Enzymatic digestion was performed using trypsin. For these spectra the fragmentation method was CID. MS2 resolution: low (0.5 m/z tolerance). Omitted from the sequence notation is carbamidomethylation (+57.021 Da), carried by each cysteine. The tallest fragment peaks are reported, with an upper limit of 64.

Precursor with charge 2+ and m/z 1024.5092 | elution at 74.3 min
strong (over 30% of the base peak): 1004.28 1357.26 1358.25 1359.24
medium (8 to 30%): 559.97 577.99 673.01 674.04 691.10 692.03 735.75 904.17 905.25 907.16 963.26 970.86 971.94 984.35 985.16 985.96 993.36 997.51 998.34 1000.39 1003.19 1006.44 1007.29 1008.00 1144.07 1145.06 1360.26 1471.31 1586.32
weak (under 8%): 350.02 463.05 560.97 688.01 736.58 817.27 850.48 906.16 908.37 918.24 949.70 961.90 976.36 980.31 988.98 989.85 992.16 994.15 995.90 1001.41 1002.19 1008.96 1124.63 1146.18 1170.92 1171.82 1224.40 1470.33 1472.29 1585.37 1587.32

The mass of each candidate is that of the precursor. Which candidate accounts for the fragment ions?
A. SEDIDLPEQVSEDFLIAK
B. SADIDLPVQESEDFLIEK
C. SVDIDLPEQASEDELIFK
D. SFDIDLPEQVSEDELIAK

D; SFDIDLPEQVSEDELIAK.

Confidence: 0.99
Fragment ions: 350.02 = b3, 463.05 = b4, 559.97 = b5-H2O, 560.97 = b5-H2O isotope, 577.99 = b5, 673.01 = b6-H2O, 674.04 = b6-H2O isotope, 688.01 = y6, 691.10 = b6, 692.03 = b6 isotope, 735.75 = y13++, 817.27 = y7, 904.17 = y8, 907.16 = y16++, 1003.19 = y9, 1144.07 = b10, 1145.06 = b10 isotope, 1357.26 = y12, 1358.25 = y12 isotope, 1470.33 = y13, 1585.37 = y14, 1586.32 = b14-H2O